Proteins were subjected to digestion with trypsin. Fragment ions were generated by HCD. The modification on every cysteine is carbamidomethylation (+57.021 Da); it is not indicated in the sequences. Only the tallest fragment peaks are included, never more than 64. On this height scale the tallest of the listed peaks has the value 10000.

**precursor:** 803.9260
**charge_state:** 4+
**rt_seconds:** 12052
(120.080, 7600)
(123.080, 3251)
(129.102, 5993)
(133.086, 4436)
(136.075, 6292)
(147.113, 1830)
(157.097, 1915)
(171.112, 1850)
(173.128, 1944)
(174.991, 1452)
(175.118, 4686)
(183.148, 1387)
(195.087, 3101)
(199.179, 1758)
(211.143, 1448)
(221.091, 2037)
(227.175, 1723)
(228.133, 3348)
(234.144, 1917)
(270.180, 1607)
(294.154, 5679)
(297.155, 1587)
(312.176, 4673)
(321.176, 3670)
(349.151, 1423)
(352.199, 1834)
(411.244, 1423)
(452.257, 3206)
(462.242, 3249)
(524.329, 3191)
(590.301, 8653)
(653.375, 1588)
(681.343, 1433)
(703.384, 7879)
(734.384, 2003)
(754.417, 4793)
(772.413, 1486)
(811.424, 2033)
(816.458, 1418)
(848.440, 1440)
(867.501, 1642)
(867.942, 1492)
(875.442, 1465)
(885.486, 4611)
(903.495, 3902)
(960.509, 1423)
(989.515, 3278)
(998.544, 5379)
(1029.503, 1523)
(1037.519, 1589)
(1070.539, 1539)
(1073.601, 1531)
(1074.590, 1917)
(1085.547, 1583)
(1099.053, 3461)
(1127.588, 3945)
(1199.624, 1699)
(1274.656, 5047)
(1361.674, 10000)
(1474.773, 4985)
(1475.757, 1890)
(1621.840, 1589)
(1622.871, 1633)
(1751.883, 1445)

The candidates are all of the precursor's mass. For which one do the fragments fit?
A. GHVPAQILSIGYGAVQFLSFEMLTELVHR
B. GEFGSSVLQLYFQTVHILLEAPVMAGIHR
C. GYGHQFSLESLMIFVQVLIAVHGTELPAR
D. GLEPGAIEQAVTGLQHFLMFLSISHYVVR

The answer is A.

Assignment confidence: 99%
Annotation:
- 120.080: imm F
- 136.075: imm Y
- 171.112: int(IG)
- 175.118: y1
- 195.087: b2
- 199.179: int(IL-CO)
- 221.091: int(GY)
- 227.175: int(IL)
- 228.133: int(VQ)
- 294.154: b3
- 297.155: int(PAQ)
- 312.176: y2
- 349.151: int(GYGA)
- 352.199: b7++
- 411.244: y3
- 452.257: b9++
- 462.242: b5
- 524.329: y4
- 590.301: b6
- 653.375: y5
- 681.343: y11++
- 703.384: b7
- 754.417: y6
- 811.424: y13++
- 816.458: b8
- 867.501: y7
- 875.442: y14++
- 885.486: b9-H2O
- 903.495: b9
- 960.509: y16++
- 998.544: y8
- 1070.539: y18++
- 1073.601: b11
- 1099.053: y19++
- 1127.588: y9
- 1274.656: y10
- 1361.674: y11
- 1474.773: y12
- 1621.840: y13